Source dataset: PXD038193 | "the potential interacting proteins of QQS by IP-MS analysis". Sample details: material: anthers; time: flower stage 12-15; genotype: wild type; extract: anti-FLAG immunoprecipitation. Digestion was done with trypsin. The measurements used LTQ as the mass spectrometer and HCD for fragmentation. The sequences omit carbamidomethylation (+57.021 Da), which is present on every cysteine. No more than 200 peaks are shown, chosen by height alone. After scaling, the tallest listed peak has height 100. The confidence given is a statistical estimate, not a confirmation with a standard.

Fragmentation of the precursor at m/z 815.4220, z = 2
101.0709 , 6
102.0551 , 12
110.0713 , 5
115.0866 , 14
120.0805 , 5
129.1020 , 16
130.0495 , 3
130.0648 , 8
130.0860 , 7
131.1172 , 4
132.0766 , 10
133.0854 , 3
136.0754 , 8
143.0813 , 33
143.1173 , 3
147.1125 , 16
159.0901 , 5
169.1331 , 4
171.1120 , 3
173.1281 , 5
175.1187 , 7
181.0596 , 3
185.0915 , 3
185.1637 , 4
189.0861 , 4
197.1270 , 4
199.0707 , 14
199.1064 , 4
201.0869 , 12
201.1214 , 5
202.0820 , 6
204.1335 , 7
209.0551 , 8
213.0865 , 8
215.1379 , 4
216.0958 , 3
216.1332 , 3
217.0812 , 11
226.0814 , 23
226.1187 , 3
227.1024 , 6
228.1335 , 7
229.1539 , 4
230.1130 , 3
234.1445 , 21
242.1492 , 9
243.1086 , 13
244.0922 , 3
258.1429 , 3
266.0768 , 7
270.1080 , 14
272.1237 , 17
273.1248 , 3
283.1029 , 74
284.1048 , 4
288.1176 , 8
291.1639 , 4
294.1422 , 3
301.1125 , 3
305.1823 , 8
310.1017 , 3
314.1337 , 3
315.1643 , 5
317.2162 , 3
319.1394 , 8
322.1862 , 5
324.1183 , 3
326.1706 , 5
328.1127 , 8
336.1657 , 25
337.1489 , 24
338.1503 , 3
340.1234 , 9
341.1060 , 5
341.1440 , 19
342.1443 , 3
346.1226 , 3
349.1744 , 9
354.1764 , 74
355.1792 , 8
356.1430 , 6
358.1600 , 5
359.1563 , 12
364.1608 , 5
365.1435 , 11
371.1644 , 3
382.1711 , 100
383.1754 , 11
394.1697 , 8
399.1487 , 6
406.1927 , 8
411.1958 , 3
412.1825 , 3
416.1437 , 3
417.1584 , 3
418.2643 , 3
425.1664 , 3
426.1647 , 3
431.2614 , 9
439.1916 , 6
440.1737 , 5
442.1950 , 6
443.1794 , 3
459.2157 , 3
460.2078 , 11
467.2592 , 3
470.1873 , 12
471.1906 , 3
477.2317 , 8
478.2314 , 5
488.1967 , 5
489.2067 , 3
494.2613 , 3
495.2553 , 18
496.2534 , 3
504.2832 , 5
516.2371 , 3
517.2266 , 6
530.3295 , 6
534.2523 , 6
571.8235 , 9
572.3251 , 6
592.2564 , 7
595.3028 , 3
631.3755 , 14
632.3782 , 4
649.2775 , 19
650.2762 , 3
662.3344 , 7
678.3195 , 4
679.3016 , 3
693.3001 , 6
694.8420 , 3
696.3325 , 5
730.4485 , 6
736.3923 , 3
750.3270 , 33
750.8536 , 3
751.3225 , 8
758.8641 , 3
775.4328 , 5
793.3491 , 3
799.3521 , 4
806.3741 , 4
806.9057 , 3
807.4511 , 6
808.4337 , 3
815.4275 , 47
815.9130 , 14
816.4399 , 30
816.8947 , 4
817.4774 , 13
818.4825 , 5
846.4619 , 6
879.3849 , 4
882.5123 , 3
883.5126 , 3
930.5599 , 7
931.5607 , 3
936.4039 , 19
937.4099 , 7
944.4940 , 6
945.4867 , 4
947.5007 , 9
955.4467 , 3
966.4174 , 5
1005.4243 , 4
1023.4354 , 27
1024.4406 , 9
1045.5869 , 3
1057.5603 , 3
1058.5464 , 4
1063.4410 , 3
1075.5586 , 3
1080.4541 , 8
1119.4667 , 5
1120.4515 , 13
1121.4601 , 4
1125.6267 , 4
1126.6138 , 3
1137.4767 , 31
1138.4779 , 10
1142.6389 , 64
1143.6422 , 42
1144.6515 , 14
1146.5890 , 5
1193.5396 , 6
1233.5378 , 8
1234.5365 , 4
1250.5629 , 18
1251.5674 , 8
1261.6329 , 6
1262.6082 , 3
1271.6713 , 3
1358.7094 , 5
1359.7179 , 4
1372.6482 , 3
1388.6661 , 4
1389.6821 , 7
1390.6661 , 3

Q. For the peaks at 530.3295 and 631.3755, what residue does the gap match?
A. The gap comes to 101.0460. The residue that fits is threonine (T), residue mass 101.0477.

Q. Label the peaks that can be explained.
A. 102.0551 -> immonium E, 115.0866 -> a2, 129.1020 -> y1-H2O, 130.0860 -> y1-NH3, 143.0813 -> b2, 147.1125 -> y1, 270.1080 -> int(AES-H2O), 272.1237 -> b3, 273.1248 -> b3 isotope, 288.1176 -> int(AES), 314.1337 -> int(SEP), 315.1643 -> int(TVN), 317.2162 -> y3, 326.1706 -> int(PDL), 328.1127 -> int(ESE-H2O), 341.1440 -> b4-H2O, 342.1443 -> b4-H2O isotope, 346.1226 -> int(ESE), 359.1563 -> b4, 417.1584 -> int(AESE), 431.2614 -> y4, 443.1794 -> int(ESEP), 470.1873 -> b5-H2O, 471.1906 -> b5-H2O isotope, 488.1967 -> b5, 530.3295 -> y5, 571.8235 -> y11++, 572.3251 -> y11++ isotope, 631.3755 -> y6, 632.3782 -> y6 isotope, 730.4485 -> y7, 806.9057 -> precursor-NH3++, 817.4774 -> y8, 818.4825 -> y8 isotope, 930.5599 -> y9, 931.5607 -> y9 isotope, 1045.5869 -> y10, 1142.6389 -> y11, 1143.6422 -> y11 isotope, 1144.6515 -> y11 2nd isotope, 1271.6713 -> y12, 1358.7094 -> y13, 1359.7179 -> y13 isotope

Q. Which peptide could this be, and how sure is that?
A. AAESEPDLSVTVNGLK
Est. probability: 99%

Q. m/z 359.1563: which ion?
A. Ion: b4. m/z: 359.1563. Corresponds to the first 4 residues (AAES), charge 1+.

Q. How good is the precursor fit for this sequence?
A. m/z calculated: 815.4201. Resulting error: +2.3 ppm.